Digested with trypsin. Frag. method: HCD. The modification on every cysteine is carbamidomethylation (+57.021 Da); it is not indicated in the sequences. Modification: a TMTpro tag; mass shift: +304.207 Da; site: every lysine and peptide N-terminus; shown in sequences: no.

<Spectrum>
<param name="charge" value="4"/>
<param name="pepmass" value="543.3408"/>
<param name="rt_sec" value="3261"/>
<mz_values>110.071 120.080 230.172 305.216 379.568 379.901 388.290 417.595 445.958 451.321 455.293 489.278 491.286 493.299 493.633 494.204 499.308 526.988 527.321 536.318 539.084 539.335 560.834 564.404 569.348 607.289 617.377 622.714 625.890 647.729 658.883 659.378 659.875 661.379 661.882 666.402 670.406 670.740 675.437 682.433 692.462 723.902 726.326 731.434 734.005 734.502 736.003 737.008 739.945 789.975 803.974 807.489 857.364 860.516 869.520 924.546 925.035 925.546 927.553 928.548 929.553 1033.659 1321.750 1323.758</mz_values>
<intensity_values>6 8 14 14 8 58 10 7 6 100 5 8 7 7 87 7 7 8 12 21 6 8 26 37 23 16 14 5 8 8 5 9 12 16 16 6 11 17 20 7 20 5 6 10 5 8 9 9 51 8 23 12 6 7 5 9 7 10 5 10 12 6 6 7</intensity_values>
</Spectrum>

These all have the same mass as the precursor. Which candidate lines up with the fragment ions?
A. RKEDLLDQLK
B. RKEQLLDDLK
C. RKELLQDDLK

Candidate A. For the b and y ions, the match counts are 16 for A, 5 for B and 5 for C.

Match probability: 98%
Fragment assignments: 451.321 (y1) | 564.404 (y2) | 692.462 (y3) | 807.489 (y4) | 1033.659 (y6) | 569.348 (b4(2+)) | 379.901 (b4(3+)) | 625.890 (b5(2+)) | 417.595 (b5(3+)) | 682.433 (b6(2+)) | 455.293 (b6(3+)) | 739.945 (b7(2+)) | 493.633 (b7(3+)) | 803.974 (b8(2+)) | 536.318 (b8(3+)) | 860.516 (b9(2+)) | 675.437 (y3-NH3) | 560.834 (b4-NH3(2+)) | 617.377 (b5-NH3(2+)) | 731.434 (b7-NH3(2+)) | 539.084 (precursor-NH3(4+)) | 305.216 (intact tag) | 539.335 (precursor-NH3(4+) 13C)